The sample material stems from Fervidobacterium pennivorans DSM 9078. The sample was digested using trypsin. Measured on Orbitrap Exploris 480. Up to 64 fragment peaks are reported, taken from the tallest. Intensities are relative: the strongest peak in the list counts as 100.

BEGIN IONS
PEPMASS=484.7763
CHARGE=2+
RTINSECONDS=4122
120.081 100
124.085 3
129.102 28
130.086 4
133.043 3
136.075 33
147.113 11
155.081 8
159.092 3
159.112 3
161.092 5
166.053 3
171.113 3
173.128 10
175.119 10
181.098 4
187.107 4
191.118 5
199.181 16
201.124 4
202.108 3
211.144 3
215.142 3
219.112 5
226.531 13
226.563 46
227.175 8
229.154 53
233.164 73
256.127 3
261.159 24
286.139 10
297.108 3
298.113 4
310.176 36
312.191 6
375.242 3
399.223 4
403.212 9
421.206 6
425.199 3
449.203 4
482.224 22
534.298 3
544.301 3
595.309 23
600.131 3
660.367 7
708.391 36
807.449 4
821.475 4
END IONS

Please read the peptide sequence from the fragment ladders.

The precursor, m/z 484.7763 with charge state 2+, has neutral mass 967.538 Da.

y series (read from the C-terminus; start 19.018, water plus a proton):
y1 147.113: +128.095 = K
y2 310.176: +163.063 = Y
y3 425.199: +115.023 = D
y4 482.224: +57.025 = G
y5 595.309: +113.085 = L/I
y6 708.391: +113.082 = L/I
y7 821.475: +113.084 = L/I
MH+ exceeds the last y ion by 147.07, corresponding to F

Matched peptide: FIIIGDYK. Calculated mass: 967.538 Da. The masses do not tell L from I, so that choice is not read from the ladders.

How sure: very strong
Peak identities: 147.113 -> y1, 310.176 -> y2, 425.199 -> y3, 482.224 -> y4, 595.309 -> y5, 708.391 -> y6, 821.475 -> y7, 261.159 -> b2, 129.102 -> y1-H2O, 130.086 -> y1-NH3, 233.164 -> a2, 171.113 -> internal IG, 199.181 -> internal II-CO, 227.175 -> internal II, 286.139 -> internal IGD, 399.223 -> internal IIGD, 449.203 -> internal IGDY, 120.081 -> imm. F, 136.075 -> imm. Y